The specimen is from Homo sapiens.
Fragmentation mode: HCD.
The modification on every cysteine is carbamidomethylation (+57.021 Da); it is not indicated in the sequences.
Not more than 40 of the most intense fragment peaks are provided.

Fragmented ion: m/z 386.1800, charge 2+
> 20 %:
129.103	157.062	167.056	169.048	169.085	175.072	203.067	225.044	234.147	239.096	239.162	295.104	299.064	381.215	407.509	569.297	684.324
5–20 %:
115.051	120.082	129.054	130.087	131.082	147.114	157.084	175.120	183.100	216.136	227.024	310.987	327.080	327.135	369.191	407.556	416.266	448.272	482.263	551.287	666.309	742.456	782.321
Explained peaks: y1 = 147.114, y2 = 234.147, y3 = 381.215, y4 = 482.263, y5 = 569.297, y6 = 684.324, b2 = 203.067, y1-H2O = 129.103, y1-NH3 = 130.087, y2-H2O = 216.136, y5-H2O = 551.287, y6-H2O = 666.309, a2 = 175.072, imm. F = 120.082
Possible sequences:
1. SDSTFSK - probable
Elemental formula: C32H50N8O14
Share of listed intensity explained: 44%
Cleavages seen: 6 of 6
From protein: G2 and S phase-expressed protein 1 (GTSE1, Q9NYZ3)
Position in protein: 615-621
Species: Homo sapiens
Measured neutral mass: 770.345 Da
Order not shown by the fragments: none